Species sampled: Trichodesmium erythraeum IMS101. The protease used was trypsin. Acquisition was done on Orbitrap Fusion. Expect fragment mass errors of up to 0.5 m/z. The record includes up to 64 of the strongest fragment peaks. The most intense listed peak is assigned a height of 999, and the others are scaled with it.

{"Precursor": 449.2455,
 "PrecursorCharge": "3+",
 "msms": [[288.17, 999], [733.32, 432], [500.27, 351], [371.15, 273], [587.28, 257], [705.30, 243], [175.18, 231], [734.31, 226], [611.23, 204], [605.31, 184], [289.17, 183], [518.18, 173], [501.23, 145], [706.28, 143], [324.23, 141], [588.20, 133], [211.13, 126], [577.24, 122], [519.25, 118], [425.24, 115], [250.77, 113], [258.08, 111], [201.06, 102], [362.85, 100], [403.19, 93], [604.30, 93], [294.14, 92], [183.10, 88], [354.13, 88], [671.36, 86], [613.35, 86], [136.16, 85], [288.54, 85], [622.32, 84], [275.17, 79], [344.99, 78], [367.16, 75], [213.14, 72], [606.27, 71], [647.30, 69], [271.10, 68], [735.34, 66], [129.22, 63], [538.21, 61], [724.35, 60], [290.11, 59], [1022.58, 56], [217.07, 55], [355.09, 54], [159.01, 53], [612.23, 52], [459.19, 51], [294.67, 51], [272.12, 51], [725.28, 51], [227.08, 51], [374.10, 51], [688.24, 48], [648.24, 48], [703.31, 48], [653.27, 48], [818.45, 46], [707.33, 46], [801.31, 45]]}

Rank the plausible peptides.
RVDFSQLPDIR (confidence 0.99)

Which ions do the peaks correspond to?
288.17	y2
733.32	b6
500.27	y4
371.15	b3 or y6^2+
587.28	b5-18
175.18	y1
734.31	b6 M+1
605.31	b5
518.18	b4
588.20	b5-18 M+1
577.24	b10-18^2+ or a5
250.77	y4^2+ or b4-18^2+
403.19	y3
294.14	b5-18^2+
354.13	b3-17
613.35	y5
367.16	b6^2+
606.27	b5 M+1
271.10	y2-17
724.35	y6-17

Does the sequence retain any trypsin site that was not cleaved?
Yes, 1; the enzyme did not cut after R1.

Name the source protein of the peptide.
DUF1400 domain-containing protein (Tery_2117, Q113H2), residues 212 to 222.